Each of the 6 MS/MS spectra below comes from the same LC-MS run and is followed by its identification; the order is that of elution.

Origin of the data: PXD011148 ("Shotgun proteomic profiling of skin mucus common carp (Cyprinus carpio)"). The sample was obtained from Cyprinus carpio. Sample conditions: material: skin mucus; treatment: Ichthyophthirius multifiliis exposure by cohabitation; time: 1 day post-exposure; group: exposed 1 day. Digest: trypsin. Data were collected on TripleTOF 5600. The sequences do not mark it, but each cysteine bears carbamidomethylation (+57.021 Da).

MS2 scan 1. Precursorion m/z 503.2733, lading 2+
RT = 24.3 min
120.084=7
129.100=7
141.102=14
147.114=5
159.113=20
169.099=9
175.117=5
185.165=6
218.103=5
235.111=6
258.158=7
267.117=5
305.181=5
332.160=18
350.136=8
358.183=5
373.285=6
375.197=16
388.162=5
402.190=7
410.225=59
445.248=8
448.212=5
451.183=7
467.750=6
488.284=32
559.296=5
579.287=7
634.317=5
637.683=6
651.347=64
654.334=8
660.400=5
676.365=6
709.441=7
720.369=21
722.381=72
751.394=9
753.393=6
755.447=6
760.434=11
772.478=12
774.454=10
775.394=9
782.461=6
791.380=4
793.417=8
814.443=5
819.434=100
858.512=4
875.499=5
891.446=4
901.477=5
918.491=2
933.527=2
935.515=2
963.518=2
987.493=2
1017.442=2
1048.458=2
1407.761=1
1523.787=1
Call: SVPAYLAER
Match probability: 0.99
Calculated mass: 1004.5291 Da
Share of listed intensity explained: 57%
Stretches of unproven order: A7-E8
Fragment matches: 159.113 is a2; 169.099 is b2-H2O; 175.117 is y1; 332.160 is PAY internal; 375.197 is y3; 410.225 is y7²⁺; 488.284 is y4; 634.317 is y5-NH3; 651.347 is y5; 722.381 is y6; 819.434 is y7; 901.477 is y8-NH3; 918.491 is y8

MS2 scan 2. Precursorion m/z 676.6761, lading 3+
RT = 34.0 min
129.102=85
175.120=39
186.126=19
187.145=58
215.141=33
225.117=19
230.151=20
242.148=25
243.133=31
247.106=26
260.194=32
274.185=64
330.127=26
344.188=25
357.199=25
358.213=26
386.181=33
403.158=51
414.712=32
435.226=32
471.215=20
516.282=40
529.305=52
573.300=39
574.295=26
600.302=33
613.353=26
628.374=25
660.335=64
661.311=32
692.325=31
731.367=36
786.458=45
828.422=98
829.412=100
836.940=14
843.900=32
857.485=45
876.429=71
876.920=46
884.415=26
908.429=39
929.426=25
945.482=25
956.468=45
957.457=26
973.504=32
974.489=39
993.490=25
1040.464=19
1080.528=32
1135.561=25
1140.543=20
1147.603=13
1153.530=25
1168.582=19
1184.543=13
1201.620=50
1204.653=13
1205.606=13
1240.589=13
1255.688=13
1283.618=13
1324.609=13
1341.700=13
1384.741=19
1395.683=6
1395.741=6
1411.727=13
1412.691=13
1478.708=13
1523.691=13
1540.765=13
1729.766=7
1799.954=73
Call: TFHLTSAASGVGAPASGPGSAGK
Match probability: 0.90
Calculated mass: 2027.0072 Da
Share of listed intensity explained: 27%
Stretches of unproven order: T1-H3, L4-S6, S9-V11, G12-A13, P18-K23
Fragment matches: 129.102 is y1-H2O; 344.188 is y4-H2O; 386.181 is b3; 414.712 is y10²⁺; 516.282 is y6; 573.300 is y7; 600.302 is y15²⁺; 660.335 is y8; 731.367 is y9; 828.422 is y10; 829.412 is b8; 956.468 is y12; 1341.700 is y17

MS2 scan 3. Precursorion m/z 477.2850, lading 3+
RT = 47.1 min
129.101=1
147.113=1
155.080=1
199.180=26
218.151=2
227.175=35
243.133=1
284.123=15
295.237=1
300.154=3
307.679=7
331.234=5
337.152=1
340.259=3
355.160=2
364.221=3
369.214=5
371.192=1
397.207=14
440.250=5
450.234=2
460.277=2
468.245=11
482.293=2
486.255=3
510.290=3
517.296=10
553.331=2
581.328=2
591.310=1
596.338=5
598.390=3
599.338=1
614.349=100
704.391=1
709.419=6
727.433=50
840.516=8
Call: KLGYELQPLLQK
Match probability: 0.90
Calculated mass: 1428.8341 Da
Share of listed intensity explained: 4%
Stretches of unproven order: K1-E5, P8-Q11
Fragment matches: 129.101 is y1-H2O; 147.113 is y1; 591.310 is b5; 598.390 is y5; 704.391 is b6; 709.419 is y6-NH3

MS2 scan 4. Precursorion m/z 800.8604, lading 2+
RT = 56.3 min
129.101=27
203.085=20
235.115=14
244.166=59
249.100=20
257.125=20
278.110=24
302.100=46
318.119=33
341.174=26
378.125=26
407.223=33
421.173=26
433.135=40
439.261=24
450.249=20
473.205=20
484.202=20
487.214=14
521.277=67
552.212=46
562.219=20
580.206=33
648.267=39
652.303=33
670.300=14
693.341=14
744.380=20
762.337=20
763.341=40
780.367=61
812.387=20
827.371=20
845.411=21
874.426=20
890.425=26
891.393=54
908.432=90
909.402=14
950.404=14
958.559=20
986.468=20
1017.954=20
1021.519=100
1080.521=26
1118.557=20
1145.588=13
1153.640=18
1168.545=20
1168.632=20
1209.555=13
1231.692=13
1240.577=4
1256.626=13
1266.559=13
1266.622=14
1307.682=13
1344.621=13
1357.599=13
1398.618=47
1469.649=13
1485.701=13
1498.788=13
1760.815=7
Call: MADDFIQQMNYPK
Match probability: 0.99
Calculated mass: 1599.7062 Da
Share of listed intensity explained: 53%
Stretches of unproven order: P12-K13
Fragment matches: 129.101 is y1-H2O; 203.085 is b2; 244.166 is y2; 257.125 is QQ internal; 278.110 is NY internal; 302.100 is ADD internal; 378.125 is DDF internal; 407.223 is y3; 433.135 is b4; 521.277 is y4; 552.212 is a5; 580.206 is b5; 652.303 is y5; 763.341 is y6-NH3; 780.367 is y6; 891.393 is y7-NH3; 908.432 is y7; 1021.519 is y8; 1266.559 is y10-NH3; 1398.618 is y11; 1469.649 is y12

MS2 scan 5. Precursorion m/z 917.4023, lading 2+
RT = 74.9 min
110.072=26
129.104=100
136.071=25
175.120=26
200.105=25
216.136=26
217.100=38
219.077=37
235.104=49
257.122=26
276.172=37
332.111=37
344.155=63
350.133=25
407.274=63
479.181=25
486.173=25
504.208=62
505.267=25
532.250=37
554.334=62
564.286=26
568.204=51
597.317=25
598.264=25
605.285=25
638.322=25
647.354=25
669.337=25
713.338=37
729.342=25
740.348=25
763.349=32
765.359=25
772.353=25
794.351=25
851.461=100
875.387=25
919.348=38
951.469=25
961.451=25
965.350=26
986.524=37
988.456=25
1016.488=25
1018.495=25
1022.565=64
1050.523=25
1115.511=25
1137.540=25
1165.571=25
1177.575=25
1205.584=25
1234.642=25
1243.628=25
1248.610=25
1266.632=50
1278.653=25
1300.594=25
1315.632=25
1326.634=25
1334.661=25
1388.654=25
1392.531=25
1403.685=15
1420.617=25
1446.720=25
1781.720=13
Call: FSDAM[Oxidation]EDGNPEAFFKL
Match probability: 0.90
Calculated mass: 1832.7927 Da
Share of listed intensity explained: 20%
Stretches of unproven order: F1-S2, A4-M5, D7-N9, P10-A12, F13-L16
Fragment matches: 217.100 is b2-H2O; 235.104 is b2; 350.133 is b3; 504.208 is b5-CH4SO; 554.334 is y4; 568.204 is b5; 851.461 is y7; 1137.540 is y10; 1248.610 is y11-H2O

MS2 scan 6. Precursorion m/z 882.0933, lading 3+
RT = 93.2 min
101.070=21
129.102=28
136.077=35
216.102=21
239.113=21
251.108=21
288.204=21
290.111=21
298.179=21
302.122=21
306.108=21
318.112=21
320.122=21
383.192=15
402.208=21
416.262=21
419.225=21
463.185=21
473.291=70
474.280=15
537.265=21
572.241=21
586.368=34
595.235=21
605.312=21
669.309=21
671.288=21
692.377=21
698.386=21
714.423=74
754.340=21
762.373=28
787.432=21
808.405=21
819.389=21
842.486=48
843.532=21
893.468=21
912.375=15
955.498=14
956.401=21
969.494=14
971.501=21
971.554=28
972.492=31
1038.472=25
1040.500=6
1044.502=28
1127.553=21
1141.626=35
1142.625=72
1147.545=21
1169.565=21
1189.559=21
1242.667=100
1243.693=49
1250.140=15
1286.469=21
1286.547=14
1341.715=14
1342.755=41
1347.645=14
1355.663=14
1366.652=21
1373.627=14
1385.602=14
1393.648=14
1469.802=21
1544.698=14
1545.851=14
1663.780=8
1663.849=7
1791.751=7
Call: YSSMLNGYQMQVTGLEQQLGQLR
Match probability: 0.90
Calculated mass: 2643.2785 Da
Share of listed intensity explained: 29%
Stretches of unproven order: Y1-M10, Q11-V12, G14-E16, L22-R23
Fragment matches: 101.070 is imm Q; 136.077 is imm Y; 288.204 is y2; 320.122 is b3-H2O; 416.262 is y3; 473.291 is y4; 586.368 is y5; 714.423 is y6; 842.486 is y7; 1141.626 is y10; 1242.667 is y11; 1385.602 is b12-NH3; 1469.802 is y13